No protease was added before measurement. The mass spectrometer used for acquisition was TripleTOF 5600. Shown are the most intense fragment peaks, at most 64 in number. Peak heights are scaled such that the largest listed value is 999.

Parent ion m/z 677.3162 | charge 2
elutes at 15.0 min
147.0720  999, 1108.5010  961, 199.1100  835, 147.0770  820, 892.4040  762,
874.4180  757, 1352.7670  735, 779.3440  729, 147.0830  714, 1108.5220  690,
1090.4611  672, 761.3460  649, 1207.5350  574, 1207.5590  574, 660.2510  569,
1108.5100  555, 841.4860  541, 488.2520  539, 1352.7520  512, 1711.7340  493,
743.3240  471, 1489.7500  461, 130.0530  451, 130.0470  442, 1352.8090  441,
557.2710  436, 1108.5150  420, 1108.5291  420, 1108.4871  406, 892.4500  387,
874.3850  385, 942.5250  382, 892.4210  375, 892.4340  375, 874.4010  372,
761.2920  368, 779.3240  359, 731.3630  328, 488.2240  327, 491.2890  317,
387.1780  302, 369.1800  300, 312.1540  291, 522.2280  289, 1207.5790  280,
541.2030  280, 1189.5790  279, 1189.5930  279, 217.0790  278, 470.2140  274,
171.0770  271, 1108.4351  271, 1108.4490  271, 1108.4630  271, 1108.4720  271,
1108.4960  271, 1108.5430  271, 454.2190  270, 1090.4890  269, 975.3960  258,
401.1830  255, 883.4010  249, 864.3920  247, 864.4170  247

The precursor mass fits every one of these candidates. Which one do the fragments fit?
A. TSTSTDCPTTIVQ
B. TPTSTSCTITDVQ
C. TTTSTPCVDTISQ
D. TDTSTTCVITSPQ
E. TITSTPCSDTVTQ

Option B. Matches (b and y ions) = 3 for A, 9 for B, 2 for C, 3 for D and 2 for E.

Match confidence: 0.99
Explained peaks: 147.08 is y1 +Q, 779.34 is y7, 199.11 is b2 +TP, 387.18 is b4 +TS, 488.22 is b5 +T, 779.32 is b8 +SCT, 892.40 is b9 +I, 1108.49 is b11 +TD, 1207.56 is b12 +V, 130.05 is y1-NH3, 761.35 is y7-H2O, 369.18 is b4-H2O, 470.21 is b5-H2O, 557.27 is b6-H2O, 660.25 is b7-H2O, 761.29 is b8-H2O, 874.40 is b9-H2O, 1090.46 is b11-H2O, 1189.58 is b12-H2O, 864.42 is a9